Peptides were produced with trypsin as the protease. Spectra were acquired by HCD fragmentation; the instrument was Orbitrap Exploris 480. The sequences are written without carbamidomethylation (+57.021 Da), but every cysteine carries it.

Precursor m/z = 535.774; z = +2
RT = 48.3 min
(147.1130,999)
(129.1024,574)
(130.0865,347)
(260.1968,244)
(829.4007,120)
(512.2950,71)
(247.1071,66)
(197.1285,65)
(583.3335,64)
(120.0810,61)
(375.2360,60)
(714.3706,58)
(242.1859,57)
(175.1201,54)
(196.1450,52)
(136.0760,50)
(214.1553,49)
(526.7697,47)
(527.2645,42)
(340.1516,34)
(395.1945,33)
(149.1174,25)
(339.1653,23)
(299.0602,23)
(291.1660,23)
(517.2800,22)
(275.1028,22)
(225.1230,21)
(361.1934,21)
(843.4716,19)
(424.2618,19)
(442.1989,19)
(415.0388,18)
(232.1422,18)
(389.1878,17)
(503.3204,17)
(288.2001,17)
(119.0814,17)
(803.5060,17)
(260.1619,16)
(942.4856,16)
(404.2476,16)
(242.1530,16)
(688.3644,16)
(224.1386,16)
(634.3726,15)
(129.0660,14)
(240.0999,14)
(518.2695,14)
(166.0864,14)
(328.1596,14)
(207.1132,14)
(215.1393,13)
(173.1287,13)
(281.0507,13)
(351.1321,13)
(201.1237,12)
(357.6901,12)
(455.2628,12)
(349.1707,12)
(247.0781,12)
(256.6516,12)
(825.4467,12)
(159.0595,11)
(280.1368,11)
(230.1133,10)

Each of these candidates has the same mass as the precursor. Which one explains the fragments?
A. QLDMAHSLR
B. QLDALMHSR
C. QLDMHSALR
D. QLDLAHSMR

A

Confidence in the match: confident, 99%
Matched peaks: y7 (829.4007), y4 (512.2950), y5 (583.3335), y3 (375.2360), y6 (714.3706), y1 (175.1201), a2 (214.1553), precursor-H2O^2 (526.7697), precursor-NH3^2 (527.2645), b3-NH3 (340.1516), b3-H2O (339.1653), b2-NH3 (225.1230), y2 (288.2001), y8 (942.4856), b2 (242.1530), b2-H2O (224.1386), y6^2 (357.6901), y4^2 (256.6516)